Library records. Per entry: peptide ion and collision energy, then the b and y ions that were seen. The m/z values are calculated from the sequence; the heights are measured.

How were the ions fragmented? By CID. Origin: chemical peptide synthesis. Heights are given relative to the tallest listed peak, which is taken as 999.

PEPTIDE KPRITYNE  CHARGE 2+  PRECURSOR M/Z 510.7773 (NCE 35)
    (148.060, 42) y1
    (226.155, 170) b2
    (262.103, 319) y2
    (380.229, 298) b6^2
    (382.256, 106) b3
    (398.203, 106) y6^2
    (425.167, 170) y3
    (437.251, 999) b7^2
    (446.730, 276) y7^2
    (495.340, 149) b4
    (526.214, 42) y4
    (596.388, 191) b5
    (639.298, 42) y5
    (759.451, 489) b6
    (795.400, 255) y6
    (873.494, 213) b7
    (892.452, 914) y7

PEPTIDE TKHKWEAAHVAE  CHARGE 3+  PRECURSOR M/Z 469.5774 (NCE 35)
    (148.060, 110) y1
    (184.108, 20) b3^2
    (219.098, 150) y2
    (228.116, 50) y4^2
    (230.150, 170) b2
    (248.156, 50) b4^2
    (263.635, 30) y5^2
    (299.153, 20) y6^2
    (318.166, 40) y3
    (341.195, 70) b5^2
    (363.674, 120) y7^2
    (367.209, 50) b3
    (405.716, 140) b6^2
    (441.235, 120) b7^2
    (455.225, 100) y4
    (456.714, 50) y8^2
    (476.754, 20) b8^2
    (495.304, 40) b4
    (520.762, 110) y9^2
    (526.262, 70) y5
    (545.283, 749) b9^2
    (589.291, 649) y10^2
    (594.817, 789) b10^2
    (597.299, 70) y6
    (630.336, 999) b11^2
    (653.339, 10) y11^2
    (681.383, 20) b5
    (726.342, 70) y7
    (810.426, 30) b6
    (912.421, 50) y8

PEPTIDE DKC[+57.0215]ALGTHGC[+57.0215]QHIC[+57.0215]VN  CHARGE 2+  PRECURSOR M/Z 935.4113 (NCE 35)
    (392.160, 40) y3
    (404.160, 10) b3
    (475.197, 10) b4
    (505.244, 20) y4
    (588.281, 50) b5
    (642.303, 50) y5
    (645.302, 10) b6
    (683.293, 60) b12^2
    (698.316, 20) y12^2
    (733.835, 20) y13^2
    (739.835, 260) b13^2
    (746.350, 30) b7
    (770.361, 10) y6
    (813.850, 100) y14^2
    (819.850, 300) b14^2
    (869.385, 999) b15^2
    (877.898, 390) y15^2
    (883.409, 120) b8
    (987.414, 100) y8
    (1100.461, 30) b10
    (1124.472, 90) y9
    (1225.520, 30) y10
    (1228.520, 70) b11
    (1282.542, 130) y11
    (1365.579, 80) b12
    (1395.626, 40) y12
    (1466.663, 20) y13
    (1478.663, 150) b13

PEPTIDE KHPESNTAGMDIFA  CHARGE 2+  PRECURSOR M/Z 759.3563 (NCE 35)
    (237.123, 30) y2
    (266.161, 30) b2
    (492.257, 20) b4
    (527.243, 10) b10^2
    (584.756, 210) b11^2
    (641.298, 629) b12^2
    (653.296, 30) y6
    (693.331, 20) b6
    (695.309, 100) y13^2
    (714.832, 999) b13^2
    (724.333, 30) y7
    (794.379, 30) b7
    (865.416, 70) b8
    (1026.456, 10) y10
    (1053.478, 90) b10
    (1168.505, 60) b11
    (1252.551, 80) y12
    (1281.589, 120) b12

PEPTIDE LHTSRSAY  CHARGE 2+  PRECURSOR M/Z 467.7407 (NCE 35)
    (182.081, 150) y1
    (248.629, 20) y4^2
    (251.150, 719) b2
    (292.145, 20) y5^2
    (352.198, 140) b3
    (377.204, 240) b7^2
    (411.199, 589) y7^2
    (439.230, 60) b4
    (496.251, 50) y4
    (583.283, 210) y5
    (595.331, 20) b5
    (682.363, 40) b6
    (684.331, 999) y6
    (753.400, 30) b7
    (821.390, 10) y7

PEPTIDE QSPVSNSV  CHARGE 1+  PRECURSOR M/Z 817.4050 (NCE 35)
    (406.193, 80) y4
    (412.219, 70) b4
    (499.251, 30) b5
    (602.314, 999) y6
    (613.294, 90) b6
    (689.346, 20) y7
    (700.326, 80) b7

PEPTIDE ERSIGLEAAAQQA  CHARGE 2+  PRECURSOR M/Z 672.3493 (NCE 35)
    (218.114, 100) y2
    (286.151, 40) b2
    (328.690, 150) b6^2
    (346.172, 110) y3
    (373.183, 40) b3
    (417.209, 150) y4
    (428.730, 30) b8^2
    (464.248, 50) b9^2
    (486.267, 140) b4
    (488.246, 150) y5
    (499.767, 170) b10^2
    (543.289, 60) b5
    (559.283, 230) y6
    (563.796, 210) b11^2
    (607.828, 40) y12^2
    (627.826, 999) b12^2
    (656.373, 200) b6
    (688.326, 260) y7
    (785.415, 340) b7
    (801.410, 40) y8
    (856.452, 320) b8
    (858.432, 120) y9
    (927.489, 559) b9
    (971.516, 50) y10
    (998.527, 529) b10
    (1058.548, 80) y11
    (1126.585, 480) b11

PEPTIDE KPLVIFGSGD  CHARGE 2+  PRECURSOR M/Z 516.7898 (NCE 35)
    (191.066, 140) y2
    (226.155, 70) b2
    (278.098, 60) y3
    (335.120, 130) y4
    (339.239, 70) b3
    (349.734, 20) b6^2
    (378.244, 20) b7^2
    (421.760, 40) b8^2
    (438.307, 999) b4
    (450.271, 170) b9^2
    (482.188, 649) y5
    (551.392, 699) b5
    (595.272, 979) y6
    (694.341, 90) y7
    (698.460, 400) b6
    (755.481, 170) b7
    (807.425, 50) y8
    (842.513, 360) b8
    (899.535, 150) b9

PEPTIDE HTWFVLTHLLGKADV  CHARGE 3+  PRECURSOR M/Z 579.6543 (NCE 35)
    (233.113, 57) y2
    (239.114, 207) b2
    (286.634, 19) b4^2
    (304.150, 19) y3
    (392.711, 38) b6^2
    (425.193, 57) b3
    (426.751, 566) y8^2
    (432.245, 75) y4
    (443.235, 94) b7^2
    (477.274, 226) y9^2
    (489.267, 716) y5
    (511.764, 811) b8^2
    (533.816, 75) y10^2
    (568.306, 830) b9^2
    (572.262, 38) b4
    (602.351, 848) y6
    (624.848, 340) b10^2
    (653.359, 189) b11^2
    (656.885, 189) y12^2
    (671.330, 113) b5
    (715.435, 528) y7
    (717.406, 151) b12^2
    (749.924, 999) y13^2
    (752.925, 226) b13^2
    (784.414, 151) b6
    (800.448, 754) y14^2
    (810.438, 377) b14^2
    (852.494, 151) y8
    (885.462, 170) b7
    (953.541, 94) y9
    (1066.625, 38) y10

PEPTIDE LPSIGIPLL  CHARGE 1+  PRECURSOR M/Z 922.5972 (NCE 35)
    (298.176, 20) b3
    (342.239, 130) y3
    (411.260, 20) b4
    (455.323, 20) y4
    (468.282, 210) b5
    (512.344, 10) y5
    (581.366, 999) b6
    (625.428, 30) y6
    (678.419, 60) b7
    (712.460, 30) y7
    (791.503, 210) b8
    (809.513, 60) y8

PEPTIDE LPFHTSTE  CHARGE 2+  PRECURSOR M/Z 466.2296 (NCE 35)
    (148.060, 160) y1
    (211.144, 100) b2
    (249.108, 200) y2
    (336.140, 40) y3
    (342.179, 30) b6^2
    (358.213, 30) b3
    (361.161, 100) y6^2
    (392.703, 210) b7^2
    (409.688, 999) y7^2
    (437.188, 80) y4
    (495.271, 130) b4
    (574.247, 50) y5
    (596.319, 90) b5
    (683.351, 160) b6
    (721.315, 250) y6
    (784.399, 270) b7
    (818.368, 320) y7

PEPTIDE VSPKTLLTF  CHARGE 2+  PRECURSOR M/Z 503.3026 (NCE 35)
    (166.086, 70) y1
    (187.108, 90) b2
    (267.134, 50) y2
    (380.218, 20) y3
    (410.252, 999) y7^2
    (412.255, 30) b4
    (420.763, 130) b8^2
    (453.768, 30) y8^2
    (493.302, 40) y4
    (626.387, 20) b6
    (739.471, 60) b7
    (819.497, 330) y7
    (840.519, 140) b8

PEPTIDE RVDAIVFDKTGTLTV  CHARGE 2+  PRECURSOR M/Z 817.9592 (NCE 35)
    (256.177, 10) b2
    (332.218, 10) y3
    (371.204, 250) b3
    (417.732, 20) y8^2
    (442.241, 170) b4
    (458.748, 20) b8^2
    (490.287, 20) y5
    (522.795, 10) b9^2
    (540.800, 10) y10^2
    (555.325, 559) b5
    (573.319, 120) b10^2
    (591.335, 60) y6
    (597.342, 10) y11^2
    (601.830, 110) b11^2
    (632.861, 20) y12^2
    (652.354, 30) b12^2
    (654.393, 999) b6
    (690.374, 100) y13^2
    (708.896, 60) b13^2
    (719.430, 350) y7
    (739.909, 20) y14^2
    (759.420, 160) b14^2
    (801.462, 480) b7
    (834.457, 80) y8
    (916.489, 879) b8
    (981.525, 170) y9
    (1044.584, 360) b9
    (1080.594, 100) y10
    (1145.631, 90) b10
    (1193.678, 20) y11
    (1202.653, 50) b11
    (1264.715, 210) y12
    (1303.700, 20) b12
    (1416.785, 10) b13

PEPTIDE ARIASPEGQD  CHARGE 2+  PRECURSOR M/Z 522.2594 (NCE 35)
    (228.146, 40) b2
    (262.103, 40) y2
    (319.125, 80) y3
    (341.230, 40) b3
    (363.201, 40) b7^2
    (391.711, 100) b8^2
    (412.267, 599) b4
    (448.167, 20) y4
    (455.741, 819) b9^2
    (499.299, 999) b5
    (545.220, 559) y5
    (632.252, 310) y6
    (703.289, 30) y7
    (725.394, 390) b7
    (782.416, 110) b8
    (816.373, 50) y8
    (910.474, 30) b9